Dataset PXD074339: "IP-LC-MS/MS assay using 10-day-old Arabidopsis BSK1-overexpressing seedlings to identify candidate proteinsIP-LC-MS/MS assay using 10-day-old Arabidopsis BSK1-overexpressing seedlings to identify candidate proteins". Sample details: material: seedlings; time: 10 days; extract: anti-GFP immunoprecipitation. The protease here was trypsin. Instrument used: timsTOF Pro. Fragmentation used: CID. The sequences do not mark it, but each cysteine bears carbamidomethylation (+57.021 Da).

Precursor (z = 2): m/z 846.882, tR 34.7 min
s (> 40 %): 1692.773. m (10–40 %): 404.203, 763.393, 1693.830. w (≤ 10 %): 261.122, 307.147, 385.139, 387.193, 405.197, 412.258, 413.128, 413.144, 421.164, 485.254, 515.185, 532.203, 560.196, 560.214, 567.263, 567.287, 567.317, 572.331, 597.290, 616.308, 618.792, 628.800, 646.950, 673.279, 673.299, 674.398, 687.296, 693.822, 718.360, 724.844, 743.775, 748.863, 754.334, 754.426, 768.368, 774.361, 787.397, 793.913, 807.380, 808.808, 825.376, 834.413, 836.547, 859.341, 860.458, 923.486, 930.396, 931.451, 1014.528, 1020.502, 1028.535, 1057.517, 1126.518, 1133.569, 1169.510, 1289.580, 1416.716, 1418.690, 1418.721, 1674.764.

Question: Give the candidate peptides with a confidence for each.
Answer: CDHFLGEAPVYPCK
Confidence: 99%

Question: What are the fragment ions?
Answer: 1692.773 [prec], 404.203 [y3], 763.393 [y6], 413.128 [b3], 834.413 [y7], 673.279 [b5], 1020.502 [y9], 930.396 [b8], 560.196 [b4], 307.147 [y2], 567.263 [y4], 1126.518 [b10], 859.341 [b7], 1133.569 [y10], 1289.580 [b11], 421.164 [b7-18^2+], 567.287 [y10^2+], 693.822 [b12^2+], 532.203 [a4], 385.139 [a3]